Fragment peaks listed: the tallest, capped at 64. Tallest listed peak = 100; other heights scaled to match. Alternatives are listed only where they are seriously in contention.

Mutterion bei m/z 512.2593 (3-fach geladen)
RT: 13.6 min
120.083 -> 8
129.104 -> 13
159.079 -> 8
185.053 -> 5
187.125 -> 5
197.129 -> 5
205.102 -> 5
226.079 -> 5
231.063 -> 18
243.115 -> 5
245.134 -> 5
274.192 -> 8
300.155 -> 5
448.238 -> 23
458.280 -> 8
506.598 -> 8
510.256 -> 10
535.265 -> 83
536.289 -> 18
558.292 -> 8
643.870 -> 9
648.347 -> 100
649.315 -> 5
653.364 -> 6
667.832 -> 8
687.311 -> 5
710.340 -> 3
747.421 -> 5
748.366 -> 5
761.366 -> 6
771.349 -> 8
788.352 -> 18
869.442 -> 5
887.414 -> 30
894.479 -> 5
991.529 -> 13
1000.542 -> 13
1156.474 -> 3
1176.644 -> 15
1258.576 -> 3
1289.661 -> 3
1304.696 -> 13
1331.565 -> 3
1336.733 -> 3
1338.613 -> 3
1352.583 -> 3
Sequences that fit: {"DDQGKPFVLSC(pam)VR": "99%"}
Modifications: propionamide on C11; Calculated monoisotopic mass: 1533.7610 Da; Backbone bonds with an ion: 9 of 12; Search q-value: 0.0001; Organism: Dicentrarchus labrax
Fragment annotation:
- 120.083: immonium F
- 231.063: b2
- 274.192: y2
- 448.238: y3
- 535.265: y4
- 648.347: y5
- 747.421: y6
- 788.352: b7
- 887.414: b8
- 894.479: y7
- 991.529: y8
- 1176.644: y10
- 1304.696: y11

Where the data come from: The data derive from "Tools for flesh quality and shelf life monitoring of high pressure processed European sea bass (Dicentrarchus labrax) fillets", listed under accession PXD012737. Sample: Dicentrarchus labrax. Conditions of this sample: run type: pooled QC. The protease here was trypsin. Run on TripleTOF 5600.